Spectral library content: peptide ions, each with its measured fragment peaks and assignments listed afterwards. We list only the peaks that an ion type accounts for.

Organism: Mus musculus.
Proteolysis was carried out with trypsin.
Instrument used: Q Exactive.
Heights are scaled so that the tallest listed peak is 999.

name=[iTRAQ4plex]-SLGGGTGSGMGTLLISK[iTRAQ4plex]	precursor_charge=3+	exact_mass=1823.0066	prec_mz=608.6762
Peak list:
mass_to_charge:104.0530, ab:108, assignment:immonium M;
mass_to_charge:131.0820, ab:26, assignment:int. GT-CO;
mass_to_charge:141.0660, ab:18, assignment:int. GT-H2O;
mass_to_charge:145.1080, ab:63, assignment:whole tag;
mass_to_charge:159.0760, ab:35, assignment:int. GT;
mass_to_charge:161.0740, ab:22, assignment:int. GM-CO;
mass_to_charge:187.1440, ab:36, assignment:int. TL-CO;
mass_to_charge:189.0690, ab:29, assignment:int. GM;
mass_to_charge:199.1800, ab:97, assignment:int. LL-CO;
mass_to_charge:201.1230, ab:14, assignment:int. IS;
mass_to_charge:215.1390, ab:35, assignment:int. TL;
mass_to_charge:227.1750, ab:40, assignment:int. LL;
mass_to_charge:232.1400, ab:36, assignment:b1;
mass_to_charge:254.1500, ab:76, assignment:int. GTL-H2O;
mass_to_charge:272.1060, ab:38, assignment:int. MGT-H2O;
mass_to_charge:272.1600, ab:21, assignment:int. GTL;
mass_to_charge:290.1160, ab:14, assignment:int. MGT;
mass_to_charge:291.2150, ab:354, assignment:y1;
mass_to_charge:345.2250, ab:53, assignment:b2;
mass_to_charge:360.2360, ab:35, assignment:y2-H2O;
mass_to_charge:378.2470, ab:999, assignment:y2;
mass_to_charge:385.2450, ab:14, assignment:int. GTLL;
mass_to_charge:402.2470, ab:62, assignment:b3;
mass_to_charge:459.2680, ab:69, assignment:b4;
mass_to_charge:473.3190, ab:24, assignment:y3-H2O;
mass_to_charge:491.3310, ab:738, assignment:y3;
mass_to_charge:516.2910, ab:128, assignment:b5;
mass_to_charge:586.4040, ab:14, assignment:y4-H2O;
mass_to_charge:589.3450, ab:25, assignment:a6;
mass_to_charge:599.3280, ab:56, assignment:b6-H2O;
mass_to_charge:604.4150, ab:502, assignment:y4;
mass_to_charge:617.3380, ab:110, assignment:b6;
mass_to_charge:656.3510, ab:33, assignment:b7-H2O;
mass_to_charge:674.3590, ab:133, assignment:b7;
mass_to_charge:717.4990, ab:126, assignment:y5;
mass_to_charge:733.3980, ab:31, assignment:a8;
mass_to_charge:743.3810, ab:70, assignment:b8-H2O;
mass_to_charge:761.3920, ab:136, assignment:b8;
mass_to_charge:790.4220, ab:19, assignment:a9;
mass_to_charge:800.4030, ab:193, assignment:b9-H2O;
mass_to_charge:818.4130, ab:563, assignment:b9;
mass_to_charge:857.5570, ab:43, assignment:y7-H2O;
mass_to_charge:875.5680, ab:93, assignment:y7;
mass_to_charge:921.4590, ab:45, assignment:a10;
mass_to_charge:931.4440, ab:20, assignment:b10-H2O;
mass_to_charge:949.4530, ab:130, assignment:b10;
mass_to_charge:1006.4760, ab:130, assignment:b11;
mass_to_charge:1079.5260, ab:30, assignment:a12;
mass_to_charge:1089.5120, ab:280, assignment:b12-H2O;
mass_to_charge:1107.5220, ab:115, assignment:b12;
mass_to_charge:1202.5950, ab:21, assignment:b13-H2O;
mass_to_charge:1220.6040, ab:38, assignment:b13
$$$$
How sure: almost certain

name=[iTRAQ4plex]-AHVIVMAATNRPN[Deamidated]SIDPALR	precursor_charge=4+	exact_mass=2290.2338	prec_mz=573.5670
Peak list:
mass_to_charge:104.0530, ab:49, assignment:immonium M;
mass_to_charge:110.0710, ab:83, assignment:immonium H;
mass_to_charge:145.1080, ab:95, assignment:whole tag;
mass_to_charge:158.0920, ab:47, assignment:y1-NH3;
mass_to_charge:169.0970, ab:28, assignment:int. PA;
mass_to_charge:175.0900, ab:26, assignment:int. MA-CO;
mass_to_charge:175.1190, ab:222, assignment:y1;
mass_to_charge:203.0850, ab:17, assignment:int. MA;
mass_to_charge:203.1210, ab:31, assignment:int. VM-CO;
mass_to_charge:226.6410, ab:49, assignment:b3^2;
mass_to_charge:231.1160, ab:17, assignment:int. VM;
mass_to_charge:271.1760, ab:42, assignment:y2-NH3;
mass_to_charge:282.1810, ab:22, assignment:int. PAL;
mass_to_charge:283.1830, ab:114, assignment:b4^2;
mass_to_charge:288.2030, ab:21, assignment:y2;
mass_to_charge:325.2110, ab:27, assignment:a2;
mass_to_charge:332.7170, ab:82, assignment:b5^2;
mass_to_charge:353.2050, ab:294, assignment:b2;
mass_to_charge:424.2790, ab:70, assignment:a3;
mass_to_charge:438.2830, ab:19, assignment:y4-H2O;
mass_to_charge:439.2660, ab:71, assignment:y4-NH3;
mass_to_charge:452.2740, ab:423, assignment:b3;
mass_to_charge:456.2930, ab:999, assignment:y4;
mass_to_charge:528.2300, ab:23, assignment:int. PN[Deamidated]SID;
mass_to_charge:565.3580, ab:242, assignment:b4;
mass_to_charge:664.4270, ab:92, assignment:b5;
mass_to_charge:677.8580, ab:41, assignment:y12^2;
mass_to_charge:713.3730, ab:68, assignment:y13^2;
mass_to_charge:748.8950, ab:125, assignment:y14^2;
mass_to_charge:771.4360, ab:62, assignment:y7;
mass_to_charge:814.4160, ab:100, assignment:y15^2;
mass_to_charge:863.9500, ab:36, assignment:y16^2;
mass_to_charge:983.5170, ab:70, assignment:y9
$$$$
How sure: highly likely

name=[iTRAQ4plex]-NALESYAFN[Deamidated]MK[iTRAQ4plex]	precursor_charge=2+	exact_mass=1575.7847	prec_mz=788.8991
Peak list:
mass_to_charge:120.0810, ab:94, assignment:immonium F;
mass_to_charge:136.0760, ab:210, assignment:immonium Y;
mass_to_charge:145.1080, ab:335, assignment:whole tag;
mass_to_charge:157.1340, ab:37, assignment:int. AL-CO;
mass_to_charge:185.1280, ab:31, assignment:int. AL;
mass_to_charge:223.1080, ab:32, assignment:int. SY-CO;
mass_to_charge:231.1580, ab:56, assignment:a1;
mass_to_charge:235.1070, ab:32, assignment:int. YA;
mass_to_charge:243.1330, ab:44, assignment:int. LE;
mass_to_charge:251.1020, ab:46, assignment:int. SY;
mass_to_charge:259.1520, ab:296, assignment:b1;
mass_to_charge:291.2150, ab:526, assignment:y1;
mass_to_charge:302.1940, ab:129, assignment:a2;
mass_to_charge:330.1660, ab:29, assignment:int. LES;
mass_to_charge:330.1890, ab:327, assignment:b2;
mass_to_charge:334.1390, ab:47, assignment:int. AFN[Deamidated];
mass_to_charge:415.2790, ab:168, assignment:a3;
mass_to_charge:422.2550, ab:999, assignment:y2;
mass_to_charge:426.2460, ab:29, assignment:b3-NH3;
mass_to_charge:443.2740, ab:264, assignment:b3;
mass_to_charge:537.2830, ab:161, assignment:y3;
mass_to_charge:544.3230, ab:35, assignment:a4;
mass_to_charge:572.3160, ab:235, assignment:b4;
mass_to_charge:641.3390, ab:138, assignment:b5-H2O;
mass_to_charge:659.3470, ab:125, assignment:b5;
mass_to_charge:684.3510, ab:161, assignment:y4;
mass_to_charge:755.3860, ab:149, assignment:y5;
mass_to_charge:794.4140, ab:39, assignment:a6;
mass_to_charge:804.4040, ab:64, assignment:b6-H2O;
mass_to_charge:822.4090, ab:46, assignment:b6;
mass_to_charge:893.4480, ab:61, assignment:b7;
mass_to_charge:918.4530, ab:72, assignment:y6;
mass_to_charge:1005.4820, ab:139, assignment:y7;
mass_to_charge:1116.5110, ab:29, assignment:y8-H2O;
mass_to_charge:1134.5220, ab:99, assignment:y8;
mass_to_charge:1247.6071, ab:43, assignment:y9;
mass_to_charge:1318.6541, ab:58, assignment:y10
$$$$
How sure: almost certain

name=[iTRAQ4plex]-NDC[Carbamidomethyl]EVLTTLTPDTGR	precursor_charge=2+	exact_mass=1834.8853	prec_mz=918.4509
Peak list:
mass_to_charge:112.0870, ab:54, assignment:immonium R-NH3;
mass_to_charge:145.1080, ab:183, assignment:whole tag;
mass_to_charge:158.0920, ab:151, assignment:y1-NH3;
mass_to_charge:175.1190, ab:640, assignment:y1;
mass_to_charge:213.0870, ab:89, assignment:int. PD;
mass_to_charge:259.1510, ab:172, assignment:b1;
mass_to_charge:276.0650, ab:54, assignment:int. DC[Carbamidomethyl];
mass_to_charge:314.1330, ab:82, assignment:int. TPD;
mass_to_charge:333.1880, ab:999, assignment:y3;
mass_to_charge:374.1780, ab:386, assignment:b2;
mass_to_charge:506.2140, ab:125, assignment:a3;
mass_to_charge:528.2410, ab:160, assignment:y5-NH3;
mass_to_charge:534.2100, ab:209, assignment:b3;
mass_to_charge:545.2660, ab:256, assignment:y5;
mass_to_charge:635.2600, ab:190, assignment:a4;
mass_to_charge:646.3160, ab:178, assignment:y6;
mass_to_charge:663.2520, ab:769, assignment:b4;
mass_to_charge:734.3280, ab:94, assignment:a5;
mass_to_charge:759.3970, ab:80, assignment:y7;
mass_to_charge:762.3220, ab:437, assignment:b5;
mass_to_charge:860.4460, ab:166, assignment:y8;
mass_to_charge:875.4060, ab:113, assignment:b6;
mass_to_charge:958.4360, ab:83, assignment:b7-H2O;
mass_to_charge:961.4930, ab:262, assignment:y9;
mass_to_charge:1074.5780, ab:271, assignment:y10;
mass_to_charge:1173.6500, ab:215, assignment:y11
$$$$
How sure: almost certain

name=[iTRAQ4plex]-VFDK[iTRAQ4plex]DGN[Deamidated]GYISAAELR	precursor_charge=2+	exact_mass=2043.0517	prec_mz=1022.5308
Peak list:
mass_to_charge:112.0870, ab:22, assignment:immonium R-NH3;
mass_to_charge:136.0760, ab:51, assignment:immonium Y;
mass_to_charge:145.1080, ab:288, assignment:whole tag;
mass_to_charge:157.1080, ab:16, assignment:y1-H2O;
mass_to_charge:158.0920, ab:95, assignment:y1-NH3;
mass_to_charge:159.0760, ab:28, assignment:int. SA;
mass_to_charge:175.1190, ab:390, assignment:y1;
mass_to_charge:193.0970, ab:20, assignment:int. GY-CO;
mass_to_charge:201.0870, ab:41, assignment:int. AE;
mass_to_charge:216.1820, ab:106, assignment:a1;
mass_to_charge:221.0920, ab:19, assignment:int. GY;
mass_to_charge:230.1130, ab:35, assignment:int. SAA;
mass_to_charge:244.1770, ab:113, assignment:b1;
mass_to_charge:271.1760, ab:118, assignment:y2-NH3;
mass_to_charge:272.1240, ab:28, assignment:int. AAE;
mass_to_charge:288.2030, ab:477, assignment:y2;
mass_to_charge:334.1750, ab:18, assignment:int. GYI;
mass_to_charge:359.1550, ab:47, assignment:int. SAAE;
mass_to_charge:388.2310, ab:127, assignment:int. DK[iTRAQ4plex];
mass_to_charge:391.2460, ab:26, assignment:b2;
mass_to_charge:400.2190, ab:20, assignment:y3-NH3;
mass_to_charge:417.2450, ab:26, assignment:y3;
mass_to_charge:445.2520, ab:17, assignment:int. K[iTRAQ4plex]DG;
mass_to_charge:471.2570, ab:32, assignment:y4-NH3;
mass_to_charge:488.2830, ab:61, assignment:y4;
mass_to_charge:503.2580, ab:34, assignment:int. DK[iTRAQ4plex]D;
mass_to_charge:506.2730, ab:294, assignment:b3;
mass_to_charge:535.2970, ab:24, assignment:int. FDK[iTRAQ4plex];
mass_to_charge:559.3200, ab:63, assignment:y5;
mass_to_charge:560.2790, ab:172, assignment:int. DK[iTRAQ4plex]DG;
mass_to_charge:561.7870, ab:79, assignment:b8^2;
mass_to_charge:629.3220, ab:121, assignment:y6-NH3;
mass_to_charge:643.3190, ab:119, assignment:b9^2;
mass_to_charge:646.3520, ab:99, assignment:y6;
mass_to_charge:650.3280, ab:57, assignment:int. FDK[iTRAQ4plex]D;
mass_to_charge:699.8620, ab:28, assignment:b10^2;
mass_to_charge:734.3720, ab:84, assignment:b11-H2O^2;
mass_to_charge:743.3760, ab:30, assignment:b11^2;
mass_to_charge:750.4760, ab:45, assignment:a4;
mass_to_charge:759.4360, ab:51, assignment:y7;
mass_to_charge:760.8930, ab:18, assignment:y13-H2O^2;
mass_to_charge:769.8990, ab:120, assignment:y13^2;
mass_to_charge:778.4710, ab:95, assignment:b4;
mass_to_charge:778.8970, ab:17, assignment:b12^2;
mass_to_charge:893.5000, ab:230, assignment:b5;
mass_to_charge:900.9460, ab:32, assignment:y15^2;
mass_to_charge:950.5200, ab:61, assignment:b6;
mass_to_charge:961.5100, ab:52, assignment:y9-H2O;
mass_to_charge:962.4990, ab:45, assignment:y9-NH3;
mass_to_charge:979.5200, ab:999, assignment:y9;
mass_to_charge:1047.5320, ab:23, assignment:b7-H2O;
mass_to_charge:1065.5460, ab:213, assignment:b7;
mass_to_charge:1076.5380, ab:51, assignment:y10-H2O;
mass_to_charge:1094.5530, ab:96, assignment:y10;
mass_to_charge:1122.5649, ab:63, assignment:b8;
mass_to_charge:1133.5630, ab:30, assignment:y11-H2O;
mass_to_charge:1134.5480, ab:21, assignment:y11-NH3;
mass_to_charge:1151.5680, ab:348, assignment:y11;
mass_to_charge:1257.6360, ab:43, assignment:a9;
mass_to_charge:1266.5959, ab:78, assignment:y12;
mass_to_charge:1285.6281, ab:47, assignment:b9;
mass_to_charge:1538.7939, ab:46, assignment:y13;
mass_to_charge:1653.8210, ab:17, assignment:y14
$$$$
How sure: almost certain